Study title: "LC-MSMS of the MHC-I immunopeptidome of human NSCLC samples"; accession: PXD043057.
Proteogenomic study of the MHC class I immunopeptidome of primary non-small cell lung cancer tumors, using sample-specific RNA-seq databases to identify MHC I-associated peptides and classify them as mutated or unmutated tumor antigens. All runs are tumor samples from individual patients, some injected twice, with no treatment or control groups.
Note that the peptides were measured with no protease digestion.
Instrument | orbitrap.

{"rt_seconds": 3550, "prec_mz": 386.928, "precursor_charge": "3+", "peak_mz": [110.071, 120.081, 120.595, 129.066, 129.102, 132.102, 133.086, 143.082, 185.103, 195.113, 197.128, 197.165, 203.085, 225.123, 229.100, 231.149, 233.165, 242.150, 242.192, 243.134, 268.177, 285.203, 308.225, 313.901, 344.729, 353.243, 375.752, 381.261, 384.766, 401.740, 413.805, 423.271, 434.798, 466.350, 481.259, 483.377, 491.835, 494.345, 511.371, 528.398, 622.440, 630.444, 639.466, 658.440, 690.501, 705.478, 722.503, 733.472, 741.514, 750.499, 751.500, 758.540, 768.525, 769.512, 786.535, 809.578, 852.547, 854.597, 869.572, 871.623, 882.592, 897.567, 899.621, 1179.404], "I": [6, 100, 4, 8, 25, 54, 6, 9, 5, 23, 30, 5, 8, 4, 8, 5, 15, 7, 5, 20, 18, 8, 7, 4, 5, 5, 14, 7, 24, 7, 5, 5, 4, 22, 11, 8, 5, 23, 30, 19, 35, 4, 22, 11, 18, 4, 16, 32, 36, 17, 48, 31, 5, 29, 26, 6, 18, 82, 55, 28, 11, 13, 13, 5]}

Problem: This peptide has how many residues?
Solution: Peptide length = 9 residues.

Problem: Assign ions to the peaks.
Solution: Imm-F at 120.08; y1 at 132.10; y2-H2O at 242.15; y2-NH3 at 243.13; b2-NH3 at 268.18; b2 at 285.20; b6-H2O 2+ at 384.77; a4 at 483.38; b4-NH3 at 494.35; b4 at 511.37; b5-NH3 at 622.44; b5 at 639.47; a6 at 758.54; b6-H2O at 768.53; b6-NH3 at 769.51; b6 at 786.54; a7 at 871.62; b7-NH3 at 882.59; b7 at 899.62

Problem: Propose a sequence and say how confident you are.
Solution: KRILKFLQL 0.99

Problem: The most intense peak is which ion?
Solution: The peak at m/z 120.081 belongs to Imm-F, i.e. the immonium ion of phenylalanine.

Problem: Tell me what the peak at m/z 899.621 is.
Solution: Peak m/z 899.621 -> b7: the first 7 residues (KRILKFL), charge 1+.

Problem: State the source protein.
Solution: 5'-AMP-activated protein kinase subunit gamma-2 (PRKAG2, Q9UGJ0), residues 402 to 410.

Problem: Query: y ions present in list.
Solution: y1.